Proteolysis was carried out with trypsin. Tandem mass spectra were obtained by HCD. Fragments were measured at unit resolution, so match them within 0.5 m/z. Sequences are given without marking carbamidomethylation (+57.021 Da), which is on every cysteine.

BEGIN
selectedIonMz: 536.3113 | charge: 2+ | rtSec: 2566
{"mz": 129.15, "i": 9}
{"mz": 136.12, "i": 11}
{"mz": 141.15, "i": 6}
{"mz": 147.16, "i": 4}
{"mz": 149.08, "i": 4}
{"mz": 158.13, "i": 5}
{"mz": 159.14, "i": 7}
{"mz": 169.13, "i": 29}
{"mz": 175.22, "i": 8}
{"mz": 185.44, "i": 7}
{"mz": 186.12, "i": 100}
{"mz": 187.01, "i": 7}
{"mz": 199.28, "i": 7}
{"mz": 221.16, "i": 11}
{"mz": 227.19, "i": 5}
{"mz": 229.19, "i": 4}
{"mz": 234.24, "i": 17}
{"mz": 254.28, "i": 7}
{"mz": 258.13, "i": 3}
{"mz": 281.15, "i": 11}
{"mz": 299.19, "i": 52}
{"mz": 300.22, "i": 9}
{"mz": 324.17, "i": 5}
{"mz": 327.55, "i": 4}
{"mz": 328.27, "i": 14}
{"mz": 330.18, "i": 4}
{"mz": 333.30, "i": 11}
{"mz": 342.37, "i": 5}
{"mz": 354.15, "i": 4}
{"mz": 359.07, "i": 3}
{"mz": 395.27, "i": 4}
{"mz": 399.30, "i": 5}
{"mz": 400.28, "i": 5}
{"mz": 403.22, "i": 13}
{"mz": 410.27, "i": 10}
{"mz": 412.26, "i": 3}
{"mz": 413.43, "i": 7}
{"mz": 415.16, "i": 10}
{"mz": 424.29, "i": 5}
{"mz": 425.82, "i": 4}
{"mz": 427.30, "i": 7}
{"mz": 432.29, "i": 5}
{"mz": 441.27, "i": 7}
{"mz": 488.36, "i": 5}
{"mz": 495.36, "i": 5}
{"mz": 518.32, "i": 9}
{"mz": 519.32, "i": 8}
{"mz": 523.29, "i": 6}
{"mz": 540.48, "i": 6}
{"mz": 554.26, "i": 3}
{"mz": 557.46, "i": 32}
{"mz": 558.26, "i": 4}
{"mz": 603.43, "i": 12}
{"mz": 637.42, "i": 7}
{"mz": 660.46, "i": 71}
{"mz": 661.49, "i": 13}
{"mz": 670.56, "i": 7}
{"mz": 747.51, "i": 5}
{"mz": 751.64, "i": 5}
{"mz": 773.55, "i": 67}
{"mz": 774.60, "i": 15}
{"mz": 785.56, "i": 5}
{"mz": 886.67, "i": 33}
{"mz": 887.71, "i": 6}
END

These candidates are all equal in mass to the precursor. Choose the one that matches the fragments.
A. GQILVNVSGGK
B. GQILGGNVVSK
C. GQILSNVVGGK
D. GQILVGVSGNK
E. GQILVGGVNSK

Option B.

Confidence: confident, 99%
Assigned peaks: 186.12 [b2], 660.46 [y7], 773.55 [y8], 299.19 [b3], 886.67 [y9], 169.13 [b2-NH3], 234.24 [y2], 774.60 [y8 iso1], 661.49 [y7 iso1], 603.43 [y6], 281.15 [b3-H2O], 333.30 [y3], 129.15 [y1-H2O], 887.71 [y9 iso1], 158.13 [a2], 432.29 [y4], 147.16 [y1], 395.27 [b4-NH3], 412.26 [b4]